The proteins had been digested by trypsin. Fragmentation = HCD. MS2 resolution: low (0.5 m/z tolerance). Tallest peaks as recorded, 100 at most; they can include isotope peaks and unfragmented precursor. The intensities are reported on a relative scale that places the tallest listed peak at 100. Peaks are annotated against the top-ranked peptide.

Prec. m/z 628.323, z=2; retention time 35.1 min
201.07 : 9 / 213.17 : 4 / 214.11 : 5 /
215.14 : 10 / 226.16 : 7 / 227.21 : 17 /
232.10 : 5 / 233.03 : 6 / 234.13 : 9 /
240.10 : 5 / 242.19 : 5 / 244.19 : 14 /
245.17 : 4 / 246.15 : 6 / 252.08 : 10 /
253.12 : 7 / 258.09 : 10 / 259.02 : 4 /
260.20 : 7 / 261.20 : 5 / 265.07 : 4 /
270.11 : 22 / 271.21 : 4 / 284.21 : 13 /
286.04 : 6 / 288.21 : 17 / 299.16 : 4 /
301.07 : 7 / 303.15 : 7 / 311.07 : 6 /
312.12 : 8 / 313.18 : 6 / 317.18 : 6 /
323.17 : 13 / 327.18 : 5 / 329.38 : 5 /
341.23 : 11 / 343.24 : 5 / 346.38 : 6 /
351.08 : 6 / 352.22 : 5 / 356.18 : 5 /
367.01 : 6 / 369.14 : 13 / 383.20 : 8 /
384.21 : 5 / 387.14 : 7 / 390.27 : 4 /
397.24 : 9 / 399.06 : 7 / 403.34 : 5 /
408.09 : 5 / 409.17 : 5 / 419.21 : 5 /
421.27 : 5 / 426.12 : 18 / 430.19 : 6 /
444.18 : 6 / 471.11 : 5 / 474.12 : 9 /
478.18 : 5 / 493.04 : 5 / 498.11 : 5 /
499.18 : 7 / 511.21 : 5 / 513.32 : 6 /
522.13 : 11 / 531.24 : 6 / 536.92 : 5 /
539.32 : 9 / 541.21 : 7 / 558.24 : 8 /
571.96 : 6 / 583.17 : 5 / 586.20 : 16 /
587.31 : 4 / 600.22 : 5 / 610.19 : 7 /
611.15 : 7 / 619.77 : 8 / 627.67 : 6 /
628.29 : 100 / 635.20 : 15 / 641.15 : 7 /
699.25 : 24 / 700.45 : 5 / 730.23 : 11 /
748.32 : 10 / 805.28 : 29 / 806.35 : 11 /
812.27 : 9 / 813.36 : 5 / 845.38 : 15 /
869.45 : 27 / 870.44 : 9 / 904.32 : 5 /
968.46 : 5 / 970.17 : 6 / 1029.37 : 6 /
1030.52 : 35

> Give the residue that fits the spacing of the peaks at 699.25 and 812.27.
The peaks are 113.02 apart, matching leucine or isoleucine (L/I) with residue mass 113.08.

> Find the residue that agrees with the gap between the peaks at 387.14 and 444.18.
That is a gap of 57.04, so it matches glycine (G) (residue mass 57.02).

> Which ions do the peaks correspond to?
586.20 = y4, 699.25 = y5 +I, 812.27 = y6 +L, 869.45 = y7 +G, 968.46 = y8 +V, 288.21 = b3 +EGT, 387.14 = b4 +V, 444.18 = b5 +G, 270.11 = b3-H2O, 369.14 = b4-H2O, 539.32 = b6-H2O, 260.20 = a3, 587.31 = y4 M+1, 813.36 = y6 M+1, 870.44 = y7 M+1

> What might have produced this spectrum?
1. EGTVGLITYM[+15.9949]R, 0.99